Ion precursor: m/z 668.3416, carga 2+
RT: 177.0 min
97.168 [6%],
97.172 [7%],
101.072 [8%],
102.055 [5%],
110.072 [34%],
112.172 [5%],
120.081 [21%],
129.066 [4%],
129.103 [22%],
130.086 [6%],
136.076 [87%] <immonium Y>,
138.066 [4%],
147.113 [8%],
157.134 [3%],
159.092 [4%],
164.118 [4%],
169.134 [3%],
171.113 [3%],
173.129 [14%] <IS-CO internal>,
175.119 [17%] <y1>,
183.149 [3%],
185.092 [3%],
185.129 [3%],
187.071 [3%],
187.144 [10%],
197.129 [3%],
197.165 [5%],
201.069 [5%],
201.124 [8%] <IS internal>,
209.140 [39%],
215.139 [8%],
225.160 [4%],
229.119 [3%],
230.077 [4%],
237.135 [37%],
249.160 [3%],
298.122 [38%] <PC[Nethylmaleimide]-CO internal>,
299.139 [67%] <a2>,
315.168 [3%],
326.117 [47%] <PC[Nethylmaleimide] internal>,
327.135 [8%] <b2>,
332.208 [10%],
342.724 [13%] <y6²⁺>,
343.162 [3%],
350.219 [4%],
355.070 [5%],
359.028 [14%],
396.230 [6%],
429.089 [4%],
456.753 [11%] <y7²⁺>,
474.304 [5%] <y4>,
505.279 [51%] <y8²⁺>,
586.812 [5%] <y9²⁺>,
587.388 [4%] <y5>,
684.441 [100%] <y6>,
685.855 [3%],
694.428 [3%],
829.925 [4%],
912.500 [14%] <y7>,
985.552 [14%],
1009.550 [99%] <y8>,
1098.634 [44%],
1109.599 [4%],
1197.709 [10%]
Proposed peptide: YYPC[Nethylmaleimide]PLISVR (prob. 99%)
Modifications: N-ethylmaleimide on C4
Formula: C63H94N14O16S
Monoisotopic mass: 1334.6693 Da
Precursor mass error: -0.5 ppm
Share of listed intensity explained: 59%
Bond coverage: 7 of 9
Protein match: Zinc finger FYVE domain-containing protein (Sara, Q960V6)
Location: 995-1004

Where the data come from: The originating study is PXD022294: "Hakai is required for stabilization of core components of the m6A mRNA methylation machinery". organism=Drosophila melanogaster. Sample details: strain: S2R+; material: cells; genotype: control knockdown (lacZ dsRNA). Peptides were generated by digestion with trypsin. Instrument = Q Exactive Plus; fragmentation = HCD.